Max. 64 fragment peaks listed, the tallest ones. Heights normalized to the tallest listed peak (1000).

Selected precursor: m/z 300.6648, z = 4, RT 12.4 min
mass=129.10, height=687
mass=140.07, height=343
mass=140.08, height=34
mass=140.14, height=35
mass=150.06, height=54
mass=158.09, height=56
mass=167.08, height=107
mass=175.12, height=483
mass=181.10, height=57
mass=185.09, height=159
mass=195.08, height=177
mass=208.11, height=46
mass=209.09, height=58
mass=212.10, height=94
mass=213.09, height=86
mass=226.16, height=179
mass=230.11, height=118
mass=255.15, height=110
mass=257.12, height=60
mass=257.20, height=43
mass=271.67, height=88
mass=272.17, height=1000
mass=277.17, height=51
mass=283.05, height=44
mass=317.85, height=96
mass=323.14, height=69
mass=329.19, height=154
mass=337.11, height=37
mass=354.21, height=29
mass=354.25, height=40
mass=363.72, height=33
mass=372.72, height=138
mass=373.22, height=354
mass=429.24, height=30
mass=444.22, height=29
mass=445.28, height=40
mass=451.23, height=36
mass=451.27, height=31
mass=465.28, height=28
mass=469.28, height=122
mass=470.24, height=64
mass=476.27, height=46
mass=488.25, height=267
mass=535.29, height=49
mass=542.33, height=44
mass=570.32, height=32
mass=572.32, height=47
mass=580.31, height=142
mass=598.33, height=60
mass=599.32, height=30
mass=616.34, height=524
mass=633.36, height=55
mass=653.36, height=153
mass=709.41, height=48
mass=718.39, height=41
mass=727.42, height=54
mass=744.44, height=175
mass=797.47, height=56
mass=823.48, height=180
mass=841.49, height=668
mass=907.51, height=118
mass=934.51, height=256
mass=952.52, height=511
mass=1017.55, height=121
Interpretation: ETQPKKDTPR
Chance of being right: 0.99
Modified residues: none; Molecular formula: C50H86N16O18; Monoisotopic mass: 1198.6306 Da; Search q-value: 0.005; Measured neutral mass: 1198.630 Da
Labelled peaks:
272.17: y2
841.49: y7
616.34: y5
952.52: y8-NH3
175.12: y1
373.22: y3
488.25: y4
823.48: y7-H2O
226.16: internal PK
744.44: y6
372.72: y6^2+
469.28: internal PKKD
230.11: internal TQ
255.15: y2-NH3
212.10: internal TQ-H2O
213.09: b2-H2O
470.24: y4-H2O
598.33: y5-H2O
158.09: y1-NH3
727.42: y6-NH3
476.27: y8-H2O^2+
257.20: internal KK
354.25: internal PKK
363.72: y6-H2O^2+
570.32: internal PKKDT
599.32: y5-NH3
354.21: internal QPK

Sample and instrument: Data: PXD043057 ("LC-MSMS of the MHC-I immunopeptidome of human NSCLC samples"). Organism(s): Homo sapiens. Sample details: material: lung tumor tissue; clinical group: non-small cell lung carcinoma; extract: MHC class I immunoprecipitation (W6/32), eluted peptides. The workflow contained no protease digestion step. Acquired on orbitrap.